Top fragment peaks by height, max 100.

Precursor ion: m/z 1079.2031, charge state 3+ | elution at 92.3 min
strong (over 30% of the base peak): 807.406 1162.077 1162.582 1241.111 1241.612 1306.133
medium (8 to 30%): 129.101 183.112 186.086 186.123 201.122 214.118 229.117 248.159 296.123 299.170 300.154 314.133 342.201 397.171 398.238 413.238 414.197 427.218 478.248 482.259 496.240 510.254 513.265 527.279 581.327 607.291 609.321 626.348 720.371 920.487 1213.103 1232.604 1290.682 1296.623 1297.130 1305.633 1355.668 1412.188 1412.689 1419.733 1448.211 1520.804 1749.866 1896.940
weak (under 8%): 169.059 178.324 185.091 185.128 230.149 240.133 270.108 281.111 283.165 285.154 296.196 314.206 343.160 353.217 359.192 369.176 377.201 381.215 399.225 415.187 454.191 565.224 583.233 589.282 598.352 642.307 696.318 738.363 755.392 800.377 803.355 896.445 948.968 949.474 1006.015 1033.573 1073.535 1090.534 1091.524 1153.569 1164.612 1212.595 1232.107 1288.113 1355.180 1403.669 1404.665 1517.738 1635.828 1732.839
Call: LDIANVEGTPSEIFNDTEKELLSIETETK (high)
Mods: none | Formula: C140H227N33O54 | Matched intensity: 79% | Bond coverage: 20 of 28 | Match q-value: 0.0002
Matched peaks: 129.10 (y1-H2O) | 185.09 (int PS) | 185.13 (int IA) | 186.09 (int AN) | 186.12 (int NV-CO) | 201.12 (a2) | 214.12 (int NV) | 229.12 (b2) | 230.15 (y2-H2O) | 248.16 (y2) | 285.15 (int ANV) | 296.12 (int PSE-H2O) | 299.17 (int IAN) | 300.15 (int DIA) | 314.13 (int PSE) | 314.21 (a3) | 342.20 (b3) | 343.16 (int NVE) | 359.19 (y3-H2O) | 377.20 (y3) | 398.24 (int IANV) | 413.24 (b4) | 414.20 (int DIAN) | 427.22 (int PSEI) | 478.25 (y4) | 510.25 (b5-NH3) | 527.28 (b5) | 589.28 (y5-H2O) | 598.35 (a6) | 607.29 (y5) | 609.32 (b6-NH3) | 626.35 (b6) | 720.37 (y6) | 738.36 (b7-NH3) | 755.39 (b7) | 807.41 (y7) | 920.49 (y8) | 948.97 (y16++) | 949.47 (y16++ 13C) | 1033.57 (y9) | 1073.54 (precursor-NH3+++) | 1153.57 (y20-NH3++) | 1162.08 (y20++) | 1162.58 (y20++ 13C) | 1212.60 (y21++) | 1213.10 (y21++ 13C) | 1232.11 (y22-H2O++) | 1232.60 (y22-NH3++) | 1241.11 (y22++) | 1241.61 (y22++ 13C) | 1296.62 (y23-H2O++) | 1297.13 (y23-NH3++) | 1305.63 (y23++) | 1306.13 (y23++ 13C) | 1403.67 (y25-NH3++) | 1412.19 (y25++) | 1412.69 (y25++ 13C) | 1520.80 (y13) | 1635.83 (y14) | 1732.84 (y15-NH3) | 1749.87 (y15) | 1896.94 (y16)

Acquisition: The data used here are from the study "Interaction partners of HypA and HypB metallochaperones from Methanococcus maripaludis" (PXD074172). Origin (species): Methanococcus maripaludis. Digested with trypsin. The instrument was Orbitrap Fusion Lumos.